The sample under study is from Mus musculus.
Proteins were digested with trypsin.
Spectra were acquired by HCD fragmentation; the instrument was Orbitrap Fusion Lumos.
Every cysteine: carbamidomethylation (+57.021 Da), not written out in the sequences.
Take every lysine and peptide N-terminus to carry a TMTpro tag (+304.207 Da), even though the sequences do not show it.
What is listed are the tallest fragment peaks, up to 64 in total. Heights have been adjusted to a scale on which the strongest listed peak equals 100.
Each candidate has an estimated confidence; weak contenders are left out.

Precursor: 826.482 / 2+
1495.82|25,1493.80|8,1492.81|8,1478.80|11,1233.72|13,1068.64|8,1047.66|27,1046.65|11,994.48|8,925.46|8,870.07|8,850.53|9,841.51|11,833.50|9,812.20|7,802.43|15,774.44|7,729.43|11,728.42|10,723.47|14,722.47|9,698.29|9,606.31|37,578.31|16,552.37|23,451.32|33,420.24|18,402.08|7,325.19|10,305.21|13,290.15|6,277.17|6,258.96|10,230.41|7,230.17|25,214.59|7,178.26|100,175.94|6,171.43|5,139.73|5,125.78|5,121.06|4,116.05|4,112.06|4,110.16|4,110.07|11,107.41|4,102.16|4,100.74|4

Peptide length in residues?
Length: 10 residues.

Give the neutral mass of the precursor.
Applying (m/z − 1.00728) × 2 yields 1650.949 Da.

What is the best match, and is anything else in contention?
  DGEPVQGLTK (0.99)

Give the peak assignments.
whole tag 305.21 | internal PVQ 325.19 | b1 420.24 | y1 451.32 | y2 552.37 | a3 578.31 | b3 606.31 | y4 722.47 | a5 774.44 | b5 802.43 | y5-NH3 833.50 | y5 850.53 | y7 1046.65

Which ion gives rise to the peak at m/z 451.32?
m/z 451.32 is due to y1, that is, the last residue (K), charge 1+.